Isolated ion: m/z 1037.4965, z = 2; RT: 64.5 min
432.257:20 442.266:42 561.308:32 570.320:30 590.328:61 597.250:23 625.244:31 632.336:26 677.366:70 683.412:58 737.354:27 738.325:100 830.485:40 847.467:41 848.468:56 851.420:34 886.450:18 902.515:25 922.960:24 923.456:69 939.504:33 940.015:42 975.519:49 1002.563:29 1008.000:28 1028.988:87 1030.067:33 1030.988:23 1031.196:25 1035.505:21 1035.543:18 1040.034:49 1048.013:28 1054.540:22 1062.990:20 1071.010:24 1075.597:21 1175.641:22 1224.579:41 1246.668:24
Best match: [+42.0106]-MEANHLLHSGYFNETLR (0.90)
Modifications: acetylation on the N-terminus; Calculated monoisotopic mass: 2072.9738 Da; Matched intensity: 22%; Cleavages seen: 5 of 16; Measured neutral mass: 2072.978 Da; Residues whose order the peaks leave open: M1-E2, A3-H5, H8-F12, N13-R17
Peaks accounted for:
597.250: a5
625.244: b5
632.336: y5
738.325: b6
851.420: b7
886.450: y15++
1028.988: parent-NH3++

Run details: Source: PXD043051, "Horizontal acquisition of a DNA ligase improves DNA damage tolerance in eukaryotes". The specimen is from Adineta vaga. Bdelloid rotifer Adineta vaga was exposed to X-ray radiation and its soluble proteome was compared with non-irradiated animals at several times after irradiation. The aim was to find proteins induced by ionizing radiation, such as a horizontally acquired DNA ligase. The sample: material: whole animal soluble protein extract. Proteins were proteolysed with trypsin. Spectra were acquired on timsTOF Pro.